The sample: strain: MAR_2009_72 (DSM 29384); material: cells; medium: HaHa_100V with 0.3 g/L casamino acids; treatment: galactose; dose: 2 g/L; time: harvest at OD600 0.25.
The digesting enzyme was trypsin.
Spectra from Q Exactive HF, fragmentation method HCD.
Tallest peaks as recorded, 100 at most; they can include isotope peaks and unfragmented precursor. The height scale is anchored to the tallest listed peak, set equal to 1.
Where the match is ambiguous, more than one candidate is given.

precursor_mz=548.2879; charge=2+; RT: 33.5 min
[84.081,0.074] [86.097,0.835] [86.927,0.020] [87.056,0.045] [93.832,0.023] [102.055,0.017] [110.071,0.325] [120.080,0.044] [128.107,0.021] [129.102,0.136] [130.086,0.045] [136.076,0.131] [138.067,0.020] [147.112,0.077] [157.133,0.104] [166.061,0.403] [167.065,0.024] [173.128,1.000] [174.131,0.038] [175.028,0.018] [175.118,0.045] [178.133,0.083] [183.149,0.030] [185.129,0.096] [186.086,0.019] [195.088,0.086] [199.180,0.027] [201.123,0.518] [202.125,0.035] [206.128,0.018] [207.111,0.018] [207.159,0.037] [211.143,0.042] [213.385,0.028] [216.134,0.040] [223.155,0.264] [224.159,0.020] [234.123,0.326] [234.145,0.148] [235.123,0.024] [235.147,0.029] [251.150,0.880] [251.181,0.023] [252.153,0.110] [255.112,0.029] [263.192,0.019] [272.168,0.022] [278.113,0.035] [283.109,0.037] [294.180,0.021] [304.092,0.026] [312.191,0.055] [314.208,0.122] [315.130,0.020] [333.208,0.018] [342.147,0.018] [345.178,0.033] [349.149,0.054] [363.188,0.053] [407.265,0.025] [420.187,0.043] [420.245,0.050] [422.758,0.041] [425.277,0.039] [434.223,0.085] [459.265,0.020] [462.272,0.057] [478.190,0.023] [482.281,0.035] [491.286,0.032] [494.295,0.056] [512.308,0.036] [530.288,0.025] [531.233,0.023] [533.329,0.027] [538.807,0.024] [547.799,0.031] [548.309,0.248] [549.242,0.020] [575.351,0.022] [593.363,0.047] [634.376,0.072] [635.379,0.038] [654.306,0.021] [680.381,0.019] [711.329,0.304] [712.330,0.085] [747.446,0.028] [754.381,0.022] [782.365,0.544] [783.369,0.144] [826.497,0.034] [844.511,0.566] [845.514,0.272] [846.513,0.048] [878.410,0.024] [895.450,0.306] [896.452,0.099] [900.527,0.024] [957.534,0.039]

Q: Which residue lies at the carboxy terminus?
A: Lysine, K.

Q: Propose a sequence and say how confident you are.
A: SLIAYNAESK 99%

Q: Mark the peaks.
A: 84.081 [immonium K-17] | 86.097 [immonium L/I] | 87.056 [immonium N] | 102.055 [immonium E] | 129.102 [y1-18] | 130.086 [y1-17] | 136.076 [immonium Y] | 147.112 [y1] | 157.133 [int. IA-28] | 173.128 [a2] | 174.131 [a2 M+1] | 185.129 [int. IA] | 186.086 [int. NA] | 201.123 [b2] | 202.125 [b2 M+1] | 216.134 [y2-18] | 234.145 [y2] | 235.147 [y2 M+1] | 278.113 [int. YN] | 314.208 [b3] | 315.130 [int. NAE] | 345.178 [y3-18] | 349.149 [int. AYN] | 363.188 [y3] | 420.187 [int. AYNA] | 434.223 [y4] | 478.190 [int. YNAE] | 711.329 [y6] | 712.330 [y6 M+1] | 782.365 [y7] | 783.369 [y7 M+1] | 895.450 [y8] | 896.452 [y8 M+1]
Likely also present: LHPLTLSVSK/2 at m/z 547.83, with 251.150 [b2] | 420.245 [y4] | 533.329 [y5] | 634.376 [y6] | 844.511 [y8]